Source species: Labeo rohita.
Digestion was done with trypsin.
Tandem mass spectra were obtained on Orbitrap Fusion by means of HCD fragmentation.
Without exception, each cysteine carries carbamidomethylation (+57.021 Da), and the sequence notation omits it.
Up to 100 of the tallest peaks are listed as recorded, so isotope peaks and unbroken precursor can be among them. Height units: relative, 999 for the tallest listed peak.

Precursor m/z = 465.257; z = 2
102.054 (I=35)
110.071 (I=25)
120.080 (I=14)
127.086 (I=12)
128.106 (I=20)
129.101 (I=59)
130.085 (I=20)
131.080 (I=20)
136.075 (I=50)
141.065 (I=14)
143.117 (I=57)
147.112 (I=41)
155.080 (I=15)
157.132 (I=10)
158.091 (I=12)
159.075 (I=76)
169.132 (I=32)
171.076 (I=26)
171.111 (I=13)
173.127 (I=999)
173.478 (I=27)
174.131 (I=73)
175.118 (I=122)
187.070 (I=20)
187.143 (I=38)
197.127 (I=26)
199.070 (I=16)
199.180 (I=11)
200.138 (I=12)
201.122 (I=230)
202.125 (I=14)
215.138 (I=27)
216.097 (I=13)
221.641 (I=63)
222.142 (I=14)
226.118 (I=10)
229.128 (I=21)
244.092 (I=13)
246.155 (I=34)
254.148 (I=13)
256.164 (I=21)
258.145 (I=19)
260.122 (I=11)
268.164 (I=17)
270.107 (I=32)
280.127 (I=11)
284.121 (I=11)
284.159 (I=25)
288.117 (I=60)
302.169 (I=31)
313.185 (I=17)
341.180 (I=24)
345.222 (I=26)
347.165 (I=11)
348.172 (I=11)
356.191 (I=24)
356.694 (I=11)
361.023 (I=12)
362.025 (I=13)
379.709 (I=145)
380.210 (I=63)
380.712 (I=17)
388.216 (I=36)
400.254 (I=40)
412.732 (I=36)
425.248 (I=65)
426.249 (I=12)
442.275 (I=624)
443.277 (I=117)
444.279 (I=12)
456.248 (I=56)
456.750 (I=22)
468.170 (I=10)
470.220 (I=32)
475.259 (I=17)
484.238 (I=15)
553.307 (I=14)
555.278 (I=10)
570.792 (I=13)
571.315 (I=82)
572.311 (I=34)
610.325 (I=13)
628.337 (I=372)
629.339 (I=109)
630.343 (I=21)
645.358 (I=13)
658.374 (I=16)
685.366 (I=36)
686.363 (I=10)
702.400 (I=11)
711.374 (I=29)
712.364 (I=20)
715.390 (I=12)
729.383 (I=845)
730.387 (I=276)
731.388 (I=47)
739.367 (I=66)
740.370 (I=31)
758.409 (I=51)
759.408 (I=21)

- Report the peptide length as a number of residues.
  Peptide length = 9 residues.

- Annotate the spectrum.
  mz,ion
102.054,Imm-E
131.080,internal TG-CO
141.065,internal TG-H2O
143.117,internal VA-CO
158.091,y_1-NH3
159.075,internal TG
169.132,internal PV-CO
171.111,internal VA
173.127,a_2
174.131,a_2 13C
175.118,y_1
187.070,internal GE
187.143,internal LT-CO
197.127,internal PV
201.122,b_2
202.125,b_2 13C
215.138,internal LT
221.641,y_4++
222.142,y_4++ 13C
229.128,y_2-NH3
246.155,y_2
268.164,internal PVA
270.107,internal TGE-H2O
284.121,internal GEP
284.159,b_3-H2O
288.117,internal TGE
302.169,b_3
341.180,b_4-H2O
345.222,y_3
356.191,y_7-H2O++
356.694,y_7-H2O++ 13C
412.732,y_8-H2O++
425.248,y_4-NH3
426.249,y_4-NH3 13C
442.275,y_4
443.277,y_4 13C
444.279,y_4 13C2
456.248,parent-H2O++
456.750,parent-H2O++ 13C
470.220,b_5-H2O
553.307,y_5-H2O
571.315,y_5
610.325,y_6-H2O
628.337,y_6
629.339,y_6 13C
630.343,y_6 13C2
711.374,y_7-H2O
712.364,y_7-NH3
729.383,y_7
730.387,y_7 13C
731.388,y_7 13C2

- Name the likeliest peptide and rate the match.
  SLTGEPVAR
Certainty: 0.98

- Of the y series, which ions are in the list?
  y1, y2, y3, y4, y5, y6 and y7.

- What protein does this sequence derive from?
  Copine-1 (H4Q32_023384, A0ABQ8MAD7), residues 1480 to 1488.

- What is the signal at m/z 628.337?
  m/z 628.337 is assigned as y_6, that is, the last 6 residues (GEPVAR), charge 1+.